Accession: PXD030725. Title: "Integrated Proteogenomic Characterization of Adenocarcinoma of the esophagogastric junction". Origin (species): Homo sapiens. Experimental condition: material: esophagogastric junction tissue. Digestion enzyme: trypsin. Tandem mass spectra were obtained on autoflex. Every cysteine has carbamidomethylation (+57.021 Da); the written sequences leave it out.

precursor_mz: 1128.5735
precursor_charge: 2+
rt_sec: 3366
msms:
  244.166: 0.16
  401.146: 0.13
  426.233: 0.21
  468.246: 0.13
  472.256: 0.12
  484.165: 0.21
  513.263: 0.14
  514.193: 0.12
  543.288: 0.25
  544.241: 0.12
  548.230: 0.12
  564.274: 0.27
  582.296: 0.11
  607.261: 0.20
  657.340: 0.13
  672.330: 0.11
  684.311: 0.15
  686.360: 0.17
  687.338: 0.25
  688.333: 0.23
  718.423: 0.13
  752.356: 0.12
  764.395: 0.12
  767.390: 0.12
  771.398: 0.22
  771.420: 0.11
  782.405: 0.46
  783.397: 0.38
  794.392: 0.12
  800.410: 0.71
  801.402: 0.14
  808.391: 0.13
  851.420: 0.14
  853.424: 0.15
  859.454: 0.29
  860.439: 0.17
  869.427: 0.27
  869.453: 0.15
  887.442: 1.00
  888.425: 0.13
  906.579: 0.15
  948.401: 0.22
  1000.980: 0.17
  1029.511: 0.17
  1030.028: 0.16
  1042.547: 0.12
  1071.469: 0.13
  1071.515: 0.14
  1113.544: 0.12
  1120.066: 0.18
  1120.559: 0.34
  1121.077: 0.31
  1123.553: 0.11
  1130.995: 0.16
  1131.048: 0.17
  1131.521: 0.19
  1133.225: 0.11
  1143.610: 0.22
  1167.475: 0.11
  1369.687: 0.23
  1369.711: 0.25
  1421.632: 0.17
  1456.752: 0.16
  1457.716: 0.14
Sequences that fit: {"PTQVSSSLSPEGTLTVEAPMPK": "99%"}
Modified residues: none; Calculated mass: 2255.1355 Da; Precursor error: -1.4 ppm; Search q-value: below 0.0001; Source protein: Heat shock protein beta-1 (HSPB1, P04792); Position in protein: 150-171; Observed mass: 2255.132 Da; Order taken from the database: P1-T2, Q3-V4, P10-E11, G12-T15, P19-M20, P21-K22
Matched peaks: 244.166: y2, 426.233: b4, 472.256: y4, 513.263: b5, 543.288: y5, 582.296: b6-H2O, 672.330: y6, 687.338: b7, 771.398: y7, 782.405: b8-H2O, 783.397: b8-NH3, 800.410: b8, 869.427: b9-H2O, 887.442: b9, 1029.511: y20++, 1071.515: y21-NH3++, 1113.544: b11, 1120.066: parent-NH3++, 1120.559: parent-NH3++ iso1, 1143.610: y11, 1369.711: y13, 1456.752: y14